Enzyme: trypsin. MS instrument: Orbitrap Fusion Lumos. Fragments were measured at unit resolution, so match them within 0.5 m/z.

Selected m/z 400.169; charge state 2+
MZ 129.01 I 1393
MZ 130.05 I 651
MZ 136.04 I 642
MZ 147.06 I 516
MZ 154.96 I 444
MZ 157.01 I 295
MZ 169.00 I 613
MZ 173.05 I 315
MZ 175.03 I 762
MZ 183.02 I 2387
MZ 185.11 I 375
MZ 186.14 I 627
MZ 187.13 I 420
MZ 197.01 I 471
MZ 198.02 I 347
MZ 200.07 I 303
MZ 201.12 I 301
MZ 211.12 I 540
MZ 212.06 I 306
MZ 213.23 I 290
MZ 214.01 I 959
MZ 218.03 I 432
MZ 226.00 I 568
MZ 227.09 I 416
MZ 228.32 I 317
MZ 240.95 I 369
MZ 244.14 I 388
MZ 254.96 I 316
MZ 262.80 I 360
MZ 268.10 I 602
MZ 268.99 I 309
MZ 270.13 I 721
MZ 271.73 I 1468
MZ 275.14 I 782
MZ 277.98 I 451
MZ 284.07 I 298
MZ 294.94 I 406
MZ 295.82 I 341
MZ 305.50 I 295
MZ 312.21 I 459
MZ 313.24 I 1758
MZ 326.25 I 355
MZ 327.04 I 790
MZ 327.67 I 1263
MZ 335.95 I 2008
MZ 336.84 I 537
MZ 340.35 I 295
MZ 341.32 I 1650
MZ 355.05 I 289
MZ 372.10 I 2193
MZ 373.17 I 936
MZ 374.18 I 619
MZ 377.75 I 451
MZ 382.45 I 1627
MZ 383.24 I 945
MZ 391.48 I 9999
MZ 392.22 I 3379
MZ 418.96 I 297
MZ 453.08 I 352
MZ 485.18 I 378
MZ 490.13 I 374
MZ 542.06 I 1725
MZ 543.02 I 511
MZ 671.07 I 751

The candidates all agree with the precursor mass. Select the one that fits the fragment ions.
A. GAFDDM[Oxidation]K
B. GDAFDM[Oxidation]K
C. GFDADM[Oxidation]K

Candidate A: GAFDDM[Oxidation]K. The number of matched b and y ions is 7 for A, 5 for B and 4 for C.

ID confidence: highly likely, 90%
Peak annotations: b2 129.01, y1 147.06, y6^2 372.10, prec-H2O^2 391.48